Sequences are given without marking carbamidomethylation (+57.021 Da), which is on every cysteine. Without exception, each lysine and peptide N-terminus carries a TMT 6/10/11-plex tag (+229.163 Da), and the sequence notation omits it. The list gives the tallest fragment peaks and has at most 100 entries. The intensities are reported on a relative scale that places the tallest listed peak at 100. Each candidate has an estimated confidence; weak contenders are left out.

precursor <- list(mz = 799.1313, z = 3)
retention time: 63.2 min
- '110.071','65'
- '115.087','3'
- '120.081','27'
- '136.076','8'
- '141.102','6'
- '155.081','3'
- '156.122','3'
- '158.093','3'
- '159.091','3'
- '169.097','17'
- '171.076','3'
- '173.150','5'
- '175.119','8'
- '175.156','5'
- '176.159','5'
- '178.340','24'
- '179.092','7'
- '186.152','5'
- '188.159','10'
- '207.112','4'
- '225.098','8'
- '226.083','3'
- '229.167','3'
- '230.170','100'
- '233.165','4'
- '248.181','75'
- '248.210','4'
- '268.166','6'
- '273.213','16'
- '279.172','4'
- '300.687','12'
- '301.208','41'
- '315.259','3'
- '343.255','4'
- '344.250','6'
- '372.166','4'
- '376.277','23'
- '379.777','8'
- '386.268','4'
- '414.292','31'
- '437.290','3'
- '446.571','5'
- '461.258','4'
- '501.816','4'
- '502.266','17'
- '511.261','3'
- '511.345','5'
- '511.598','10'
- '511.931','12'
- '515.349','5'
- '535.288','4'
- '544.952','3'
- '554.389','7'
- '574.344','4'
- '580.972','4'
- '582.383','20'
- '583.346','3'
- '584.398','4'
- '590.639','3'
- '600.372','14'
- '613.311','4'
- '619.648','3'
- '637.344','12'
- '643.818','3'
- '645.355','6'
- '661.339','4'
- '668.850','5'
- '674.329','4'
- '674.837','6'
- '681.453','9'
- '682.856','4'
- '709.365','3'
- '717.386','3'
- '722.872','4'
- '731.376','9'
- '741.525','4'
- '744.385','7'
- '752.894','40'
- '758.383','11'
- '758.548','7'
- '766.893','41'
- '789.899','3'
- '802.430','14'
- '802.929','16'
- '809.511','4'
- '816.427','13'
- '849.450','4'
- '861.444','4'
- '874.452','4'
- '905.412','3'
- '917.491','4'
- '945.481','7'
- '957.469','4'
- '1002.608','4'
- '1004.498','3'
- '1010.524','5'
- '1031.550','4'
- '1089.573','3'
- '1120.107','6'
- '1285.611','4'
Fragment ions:
m/z 230.170: intact tag
m/z 273.213: a1
m/z 301.208: b1
m/z 376.277: y1
m/z 379.777: y4²⁺
m/z 414.292: b2
m/z 437.290: y5²⁺
m/z 501.816: y6²⁺
m/z 511.345: b3
m/z 515.349: y2-NH3
m/z 554.389: a4
m/z 582.383: b4
m/z 681.453: b5
m/z 741.525: y4-NH3
m/z 758.548: y4
m/z 809.511: b6
m/z 849.450: y12-NH3²⁺
m/z 1002.608: y6
Call: ALPAVQQNNLDEDLIRK
Confidence: confident
Next best: none in contention
Mods: only the fixed ones
Formula: C99[13C]8H181N27[15N]2O32
Calculated monoisotopic mass: 2394.3637 Da
Share of listed intensity explained: 29%
Cleavages seen: 10 of 16
Protein match: Ubiquitin-like modifier-activating enzyme 1 (UBA1, P22314)
Taxon: Homo sapiens
Neutral mass: 2394.372 Da

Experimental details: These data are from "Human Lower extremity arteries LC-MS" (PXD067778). The biological material was derived from Homo sapiens. The study screens proteins in lower extremity arteries from patients with type 2 diabetes and from non-diabetic controls to find therapeutic targets for diabetic vascular complications. Three diabetic and three control artery samples, obtained at amputation, were labelled with a 6-plex TMT and measured together in repeated injections. Lower extremity artery tissue from amputations; proteins digested and TMT6-labelled, pooled, analysed by LC-MS/MS on a TripleTOF 5600 with a 95 min gradient, two repeat injections. The sample: material: lower extremity artery. The digest was prepared with trypsin. Instrument: TripleTOF 5600 (fragmentation by HCD).